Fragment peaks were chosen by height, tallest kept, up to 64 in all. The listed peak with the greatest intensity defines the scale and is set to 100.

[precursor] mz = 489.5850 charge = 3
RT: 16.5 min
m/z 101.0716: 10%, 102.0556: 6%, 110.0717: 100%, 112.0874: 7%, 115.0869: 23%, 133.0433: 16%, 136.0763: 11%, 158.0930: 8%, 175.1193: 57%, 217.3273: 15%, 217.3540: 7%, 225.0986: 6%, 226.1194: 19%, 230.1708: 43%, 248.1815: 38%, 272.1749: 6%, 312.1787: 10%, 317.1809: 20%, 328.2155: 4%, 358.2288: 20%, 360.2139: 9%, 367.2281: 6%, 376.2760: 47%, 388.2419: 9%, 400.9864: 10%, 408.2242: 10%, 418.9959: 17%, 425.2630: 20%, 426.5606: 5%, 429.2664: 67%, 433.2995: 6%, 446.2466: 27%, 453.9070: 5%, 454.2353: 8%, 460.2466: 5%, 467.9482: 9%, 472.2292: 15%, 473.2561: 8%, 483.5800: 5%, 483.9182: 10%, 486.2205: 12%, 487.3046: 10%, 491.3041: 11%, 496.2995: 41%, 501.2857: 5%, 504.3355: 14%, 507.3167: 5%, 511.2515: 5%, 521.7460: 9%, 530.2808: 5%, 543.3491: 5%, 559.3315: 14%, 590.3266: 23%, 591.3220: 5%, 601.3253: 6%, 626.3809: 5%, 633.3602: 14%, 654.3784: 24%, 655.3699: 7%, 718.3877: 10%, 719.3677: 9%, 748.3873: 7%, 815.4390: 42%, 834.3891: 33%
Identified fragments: 110.0717: imm H, 175.1193: y1+, 230.1708: intact tag, 496.2995: y4+, 834.3891: b5+, 446.2466: b2+, 425.2630: y3+, 317.1809: y5++, 133.0433: imm C(cam), 559.3315: b3+, 633.3602: y5+, 312.1787: y2+, 521.7460: b7++, 719.3677: b4+, 158.0930: y1-NH3+, 748.3873: y6+, 112.0874: imm R-NH3, 511.2515: y8++, 483.5800: precursor-H2O+++
Proposed sequence: (tmt)-TDLC(cam)DHALHR - near certain, 99%
Error: +2.2 ppm
Explained intensity: 43%
Backbone bonds with an ion: 8 of 9
Taxon: Rattus norvegicus
Residues the ladder does not order: T1-D2
Likely co-fragmented peptide: (tmt)-QAPQPQSSLQR, 3+, precursor 490.28. Ions: 429.2664: b2+, 590.3266: y5+, 654.3784: b4+, 718.3877: y6+, 815.4390: y7+

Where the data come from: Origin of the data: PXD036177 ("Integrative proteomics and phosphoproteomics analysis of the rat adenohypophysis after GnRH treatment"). Organism(s): Rattus norvegicus. Sample details: material: adenohypophysis; multiplexed conditions: negative control and GnRH (gonadorelin) treated. Enzyme: trypsin. Peptides were fragmented with HCD and the spectra were recorded on Q Exactive HF.